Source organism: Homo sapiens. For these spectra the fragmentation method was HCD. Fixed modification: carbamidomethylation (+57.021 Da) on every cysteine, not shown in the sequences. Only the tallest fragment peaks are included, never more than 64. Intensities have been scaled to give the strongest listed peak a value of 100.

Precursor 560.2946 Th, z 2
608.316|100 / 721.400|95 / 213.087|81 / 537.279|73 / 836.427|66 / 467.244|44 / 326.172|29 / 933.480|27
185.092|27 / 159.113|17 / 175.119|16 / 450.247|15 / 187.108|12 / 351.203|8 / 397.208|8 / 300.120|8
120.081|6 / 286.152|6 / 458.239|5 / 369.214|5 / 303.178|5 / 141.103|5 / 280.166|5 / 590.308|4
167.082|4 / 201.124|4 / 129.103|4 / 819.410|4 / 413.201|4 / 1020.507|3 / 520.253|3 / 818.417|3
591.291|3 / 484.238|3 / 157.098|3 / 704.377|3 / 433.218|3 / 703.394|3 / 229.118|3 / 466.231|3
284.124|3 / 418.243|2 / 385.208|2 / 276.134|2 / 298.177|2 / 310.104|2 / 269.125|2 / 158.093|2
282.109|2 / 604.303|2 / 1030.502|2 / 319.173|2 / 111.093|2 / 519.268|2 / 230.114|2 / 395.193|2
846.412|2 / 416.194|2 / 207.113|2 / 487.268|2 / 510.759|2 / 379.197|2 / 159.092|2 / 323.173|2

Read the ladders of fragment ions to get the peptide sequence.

The precursor, m/z 560.2946 with charge state 2+, has neutral mass 1118.575 Da.

Reading from the C-terminal end, the y series starts at water plus a proton (19.018):
y1 175.119: +156.101 = R
y2 303.178: +128.059 = Q
y3 450.247: +147.069 = F
y4 537.279: +87.032 = S
y5 608.316: +71.037 = A
y6 721.400: +113.084 = L/I
y7 836.427: +115.027 = D
y8 933.480: +97.053 = P
y9 1020.507: +87.027 = S
Remaining mass between the last y ion and MH+: 99.07 = V

So the match is VSPDLASFQR, and its mass works out to 1118.572 Da. The masses do not tell L from I, so that choice is not read from the ladders.

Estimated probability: 0.99
Matched peaks: 175.12 (y1), 303.18 (y2), 450.25 (y3), 537.28 (y4), 608.32 (y5), 721.40 (y6), 836.43 (y7), 933.48 (y8), 467.24 (y8 2+), 1020.51 (y9), 510.76 (y9 2+), 187.11 (b2), 158.09 (y1-NH3), 286.15 (y2-NH3), 433.22 (y3-NH3), 519.27 (y4-H2O), 520.25 (y4-NH3), 590.31 (y5-H2O), 591.29 (y5-NH3), 703.39 (y6-H2O), 704.38 (y6-NH3), 818.42 (y7-H2O), 458.24 (y8-H2O 2+), 159.11 (a2), 157.10 (internal SP-CO), 167.08 (internal SP-H2O), 185.09 (internal SP), 201.12 (internal DL-CO), 213.09 (internal PD), 229.12 (internal DL), 276.13 (internal FQ), 282.11 (internal SPD-H2O), 300.12 (internal SPD), 326.17 (internal PDL), 397.21 (internal PDLA), 413.20 (internal SPDL), 484.24 (internal PDLAS), 120.08 (F immonium)